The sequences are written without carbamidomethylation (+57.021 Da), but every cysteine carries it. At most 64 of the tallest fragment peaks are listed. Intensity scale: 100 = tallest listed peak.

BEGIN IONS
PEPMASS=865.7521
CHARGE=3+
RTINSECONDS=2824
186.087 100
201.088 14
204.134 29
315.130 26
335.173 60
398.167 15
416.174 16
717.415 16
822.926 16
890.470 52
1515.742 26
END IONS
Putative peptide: NAETYEIMKPEDVGQGATNLVMGK (0.90)
PTMs: none
Theoretical neutral mass: 2594.2356 Da
Precursor error: -0.4 ppm
Explained intensity: 91%
Measured neutral mass: 2594.234 Da
Residues whose order the peaks leave open: N1-A2, Y5-K9, P10-Q15, G16-V21, G23-K24
Assigned peaks: 186.087: b2 | 201.088: int. AE | 204.134: y2 | 315.130: b3 | 335.173: y3 | 398.167: b4-H2O | 416.174: b4 | 890.470: y9 | 1515.742: y15

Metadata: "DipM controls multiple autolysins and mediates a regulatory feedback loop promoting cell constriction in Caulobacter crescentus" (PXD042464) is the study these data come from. Taxon: Caulobacter vibrioides. Sample conditions: strain: NA1000 derivative; material: cells; extract: anti-FLAG co-immunoprecipitation after formaldehyde crosslinking. The digesting enzyme was trypsin. Tandem mass spectra were obtained on Q Exactive Plus by means of HCD fragmentation.